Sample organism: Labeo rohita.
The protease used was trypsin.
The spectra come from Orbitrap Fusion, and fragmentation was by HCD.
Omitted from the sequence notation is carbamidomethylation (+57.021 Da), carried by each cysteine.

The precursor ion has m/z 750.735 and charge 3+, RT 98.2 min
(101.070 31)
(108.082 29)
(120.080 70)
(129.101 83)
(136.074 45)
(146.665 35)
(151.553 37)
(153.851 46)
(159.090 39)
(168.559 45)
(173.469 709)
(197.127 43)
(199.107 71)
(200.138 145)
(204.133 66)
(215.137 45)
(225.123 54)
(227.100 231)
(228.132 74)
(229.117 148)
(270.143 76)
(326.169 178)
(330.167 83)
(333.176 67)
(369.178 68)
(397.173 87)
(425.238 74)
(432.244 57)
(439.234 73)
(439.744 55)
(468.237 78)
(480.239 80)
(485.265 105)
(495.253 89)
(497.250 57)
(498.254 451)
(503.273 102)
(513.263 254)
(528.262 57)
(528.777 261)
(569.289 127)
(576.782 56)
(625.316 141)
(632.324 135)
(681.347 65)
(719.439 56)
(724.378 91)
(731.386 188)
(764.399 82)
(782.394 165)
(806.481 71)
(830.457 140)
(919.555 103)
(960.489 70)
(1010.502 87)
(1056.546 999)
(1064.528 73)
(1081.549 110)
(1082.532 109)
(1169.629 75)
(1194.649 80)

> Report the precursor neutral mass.
2249.183 Da. Working: subtract the proton mass 1.00728 from the m/z, then multiply by 3.

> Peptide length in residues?
Residues: 22.

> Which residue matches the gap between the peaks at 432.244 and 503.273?
They sit 71.029 apart, and that matches alanine (A) (residue mass 71.037).

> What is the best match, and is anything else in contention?
QLDGVPATIDALPEVVEAVEGK
Probability correct: 99%
Next best: none found

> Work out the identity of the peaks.
  101.070 a1
  129.101 y1-H2O
  197.127 internal VP
  199.107 internal PE-CO
  204.133 y2
  215.137 internal TI
  225.123 b2-NH3
  227.100 internal PE
  229.117 internal LD
  270.143 internal PAT
  326.169 internal PEV
  333.176 y3
  397.173 b4-NH3
  425.238 internal PEVV
  432.244 y4
  485.265 y5-H2O
  495.253 b5-H2O
  498.254 internal PATID
  503.273 y5
  513.263 b5
  528.777 y10 2+
  569.289 internal PATIDA
  625.316 internal PEVVEA
  632.324 y6
  681.347 b7
  731.386 y7
  764.399 b8-H2O
  782.394 b8
  830.457 y8
  1010.502 b10
  1056.546 y10
  1064.528 b11-NH3
  1081.549 b11
  1169.629 y11
  1194.649 b12

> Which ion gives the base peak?
What appears at m/z 1056.546 is y10, namely the last 10 residues (PEVVEAVEGK), charge 1+.

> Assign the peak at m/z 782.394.
m/z 782.394 is due to b8, that is, the first 8 residues (QLDGVPAT), charge 1+.

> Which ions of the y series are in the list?
y2, y3, y4, y5, y6, y7, y8, y10 and y11.

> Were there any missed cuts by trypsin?
Zero.